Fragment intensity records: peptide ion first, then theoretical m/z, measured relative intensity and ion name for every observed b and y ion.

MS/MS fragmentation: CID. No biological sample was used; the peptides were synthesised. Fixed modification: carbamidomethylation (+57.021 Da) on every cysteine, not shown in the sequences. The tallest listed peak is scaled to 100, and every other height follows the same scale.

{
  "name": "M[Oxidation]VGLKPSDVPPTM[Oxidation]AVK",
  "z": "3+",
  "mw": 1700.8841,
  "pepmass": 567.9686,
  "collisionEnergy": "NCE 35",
  "mz_array": [247.11,304.13,331.68,380.21,417.22,422.72,429.74,464.25,472.25,487.25,520.78,530.77,545.31,579.30,642.36,643.34,662.35,693.34,699.89,728.40,729.40,759.41,777.93,844.42,943.49],
  "intensity_array": [4,2,1,100,5,11,2,2,33,1,14,2,6,1,1,4,29,2,4,46,5,58,8,12,47],
  "ion": ["b2","b3","y6(2+)","y7(2+)","b4","b8(2+)","y8(2+)","y4","b9(2+)","y9(2+)","b10(2+)","y10(2+)","b5","y11(2+)","b6","y12(2+)","y6","b13(2+)","y13(2+)","y14(2+)","b7","y7","y15(2+)","b8","b9"]
}

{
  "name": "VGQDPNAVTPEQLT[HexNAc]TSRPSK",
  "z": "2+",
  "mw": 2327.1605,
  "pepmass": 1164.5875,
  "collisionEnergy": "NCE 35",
  "mz_array": [400.18,487.30,497.24,574.33,611.28,675.38,682.32,781.38,882.43,916.47,965.00,979.51,999.49,1022.51,1091.53,1092.59,1108.53,1115.05,1220.65,1236.59,1349.69,1446.74,1547.79,1646.86,1717.90,1928.99,1997.98],
  "intensity_array": [4,1,4,2,2,5,6,26,18,1,100,5,8,4,2,5,4,4,3,1,6,49,56,5,6,3,2],
  "ion": ["b4","y4","b5","y5","b6","y6","b7","b8","b9","y15(2+)","y16(2+)","y7","b17(2+)","y17(2+)","b19(2+)","y8","b11","y19(2+)","y9","b12","y10","y11","y12","y13","y14","y16","b17"]
}

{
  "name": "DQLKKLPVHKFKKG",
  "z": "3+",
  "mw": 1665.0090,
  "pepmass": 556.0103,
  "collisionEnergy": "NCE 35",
  "mz_array": [204.13,244.09,332.23,357.18,363.73,372.73,412.26,422.26,461.79,470.79,479.30,485.27,527.33,530.32,591.38,594.37,607.39,613.37,655.43,667.90,711.97,726.45,731.95,744.45,796.00,843.52,922.57,940.57,1053.66],
  "intensity_array": [31,52,7,17,7,41,7,7,21,31,31,21,72,62,38,21,45,14,83,17,65,31,100,34,7,7,17,28,3],
  "ion": ["y2","b2","y3","b3","b6(2+)","y6(2+)","b7(2+)","y7(2+)","b8(2+)","y8(2+)","y4","b4","y9(2+)","b9(2+)","y10(2+)","b10(2+)","y5","b5","y11(2+)","b11(2+)","y12(2+)","b6","b12(2+)","y6","b13(2+)","y7","b8","y8","y9"]
}

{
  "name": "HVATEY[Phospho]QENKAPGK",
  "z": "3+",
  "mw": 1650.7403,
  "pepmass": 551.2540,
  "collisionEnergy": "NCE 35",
  "mz_array": [186.62,204.13,237.13,250.66,269.63,301.19,308.17,372.22,391.15,409.22,436.24,455.18,500.32,519.70,538.26,557.75,614.36,622.27,640.77,672.80,676.29,708.31,724.81,743.40,753.32,757.85,781.29,871.46,909.35,1038.39,1152.44],
  "intensity_array": [4,6,19,2,2,49,10,25,8,7,9,24,10,49,15,3,12,8,8,15,29,100,3,7,16,34,6,3,9,11,7],
  "ion": ["y4(2+)","y2","b2","y5(2+)","b5(2+)","y3","b3","y4","b6(2+)","b4","y8(2+)","b7(2+)","y5","b8(2+)","b5","y9(2+)","y6","y10(2+)","b10(2+)","y11(2+)","b11(2+)","y12(2+)","b12(2+)","y7","b13(2+)","y13(2+)","b6","y8","b7","b8","b9"]
}

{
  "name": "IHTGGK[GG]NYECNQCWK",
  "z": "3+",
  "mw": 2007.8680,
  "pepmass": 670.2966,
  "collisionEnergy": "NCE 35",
  "mz_array": [233.62,251.15,333.19,352.20,409.22,411.71,448.18,466.24,493.22,512.70,557.77,594.23,621.28,637.78,651.26,694.80,708.38,735.32,758.83,772.32,800.84,822.42,829.35,838.85,879.87,895.35,931.89,948.40,985.48,1024.40,1114.53,1187.46,1301.50],
  "intensity_array": [8,35,8,6,1,2,6,5,20,3,8,12,14,14,7,3,3,16,5,5,9,8,30,6,100,46,12,5,2,25,1,4,3],
  "ion": ["b5(2+)","b2","y2","b3","b4","b7(2+)","y6(2+)","b5","y3","y7(2+)","b9(2+)","y8(2+)","y4","b10(2+)","y9(2+)","b11(2+)","b6","y5","b12(2+)","y10(2+)","y11(2+)","b7","y12(2+)","b13(2+)","y13(2+)","y6","b14(2+)","y14(2+)","b8","y7","b9","y8","y9"]
}

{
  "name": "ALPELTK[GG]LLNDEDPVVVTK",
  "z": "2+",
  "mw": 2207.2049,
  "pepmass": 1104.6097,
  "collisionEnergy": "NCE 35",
  "mz_array": [347.23,411.22,446.30,501.26,524.31,545.37,558.28,604.36,625.36,642.42,671.37,757.45,783.90,832.43,842.96,867.49,881.96,886.49,899.50,931.50,964.02,980.58,1001.51,1012.55,1031.56,1069.09,1093.66,1115.56,1207.70,1228.64,1322.73,1341.73,1451.77,1566.80,1583.86,1684.91,1762.92,1861.99,1961.06],
  "intensity_array": [15,4,13,1,4,1,2,1,8,64,3,11,2,2,8,13,2,16,9,4,4,22,21,100,7,2,13,25,10,29,6,20,5,18,6,3,3,5,3],
  "ion": ["y3","b4","y4","y9(2+)","b5","y5","y10(2+)","b10(2+)","b6","y6","y12(2+)","y7","b13(2+)","b14(2+)","y14(2+)","b7","b15(2+)","y8","y15(2+)","b16(2+)","y16(2+)","b8","y9","y17(2+)","b18(2+)","y18(2+)","b9","y10","b10","y11","b11","y12","b12","b13","y13","y14","b15","b16","b17"]
}

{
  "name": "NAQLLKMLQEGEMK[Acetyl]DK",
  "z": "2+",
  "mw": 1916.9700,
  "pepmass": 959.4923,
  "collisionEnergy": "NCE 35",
  "mz_array": [314.15,427.23,432.25,456.77,503.73,520.80,540.31,560.27,563.29,585.32,613.83,668.41,678.35,689.84,692.33,743.87,746.38,749.35,799.45,802.92,828.93,866.95,878.39,886.44,902.47,912.53,1006.45,1040.59,1119.54,1169.63,1250.58,1355.70,1378.67,1486.74,1491.75,1604.84,1656.84,1771.87],
  "intensity_array": [18,26,18,2,2,3,18,2,26,3,4,7,7,9,9,3,9,60,30,12,3,22,49,19,12,37,34,16,56,18,100,18,61,11,27,8,6,7],
  "ion": ["b3","b4","y3","b8(2+)","y8(2+)","b9(2+)","b5","y9(2+)","y4","b10(2+)","b11(2+)","b6","b12(2+)","y11(2+)","y5","b13(2+)","y12(2+)","y6","b7","y13(2+)","b14(2+)","y14(2+)","y7","b15(2+)","y15(2+)","b8","y8","b9","y9","b10","y10","b12","y11","b13","y12","y13","b14","b15"]
}

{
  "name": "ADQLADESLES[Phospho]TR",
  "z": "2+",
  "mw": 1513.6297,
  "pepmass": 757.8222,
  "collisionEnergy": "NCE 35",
  "mz_array": [276.17,315.13,428.21,443.16,451.19,499.25,508.70,544.22,572.21,600.76,614.28,664.79,685.29,722.30,743.32,772.32,830.35,901.37,943.44,1016.39,1072.48,1087.43,1200.51,1239.48,1340.53],
  "intensity_array": [23,41,68,52,5,48,9,5,22,15,30,31,63,20,65,80,17,27,12,84,52,100,23,14,2],
  "ion": ["y2","b3","b4","y3","y7(2+)","b5","y8(2+)","y9(2+)","y4","y10(2+)","b6","y11(2+)","y5","y12(2+)","b7","y6","b8","y7","b9","y8","b10","y9","y10","b11","b12"]
}

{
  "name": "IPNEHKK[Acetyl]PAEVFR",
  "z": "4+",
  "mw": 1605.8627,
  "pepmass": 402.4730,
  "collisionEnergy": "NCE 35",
  "mz_array": [322.19,353.20,396.21,421.26,429.23,466.25,498.60,550.30,593.81],
  "intensity_array": [4,4,3,4,2,3,100,2,3],
  "ion": ["y2","b9(3+)","b10(3+)","y3","b11(3+)","y11(3+)","y12(3+)","y4","b10(2+)"]
}

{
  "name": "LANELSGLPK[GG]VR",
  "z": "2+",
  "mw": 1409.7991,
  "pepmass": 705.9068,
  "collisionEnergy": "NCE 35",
  "mz_array": [274.19,299.17,428.21,516.33,541.30,556.82,613.38,613.85,628.33,649.36,685.35,726.46,783.48,798.44,870.52,983.60,1112.64,1137.63,1236.69],
  "intensity_array": [2,1,7,2,8,1,100,21,4,10,4,7,31,15,48,14,2,1,3],
  "ion": ["y2","b3","b4","y3","b5","y9(2+)","y4","y10(2+)","b6","y11(2+)","b7","y5","y6","b8","y7","y8","y9","b10","b11"]
}

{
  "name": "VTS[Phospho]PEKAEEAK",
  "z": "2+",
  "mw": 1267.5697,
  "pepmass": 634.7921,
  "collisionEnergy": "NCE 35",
  "mz_array": [201.12,218.15,338.19,347.19,368.12,402.71,451.23,476.24,526.22,534.73,547.27,561.74,585.26,594.22,675.37,722.31,793.35,804.41,901.46,922.39,1051.43,1068.46,1122.47],
  "intensity_array": [6,33,2,10,9,2,69,47,13,32,34,2,2,12,32,11,1,1,100,13,44,5,17],
  "ion": ["b2","y2","y6(2+)","y3","b3","y7(2+)","y8(2+)","y4","b9(2+)","y9(2+)","y5","b10(2+)","y10(2+)","b5","y6","b6","b7","y7","y8","b8","b9","y9","b10"]
}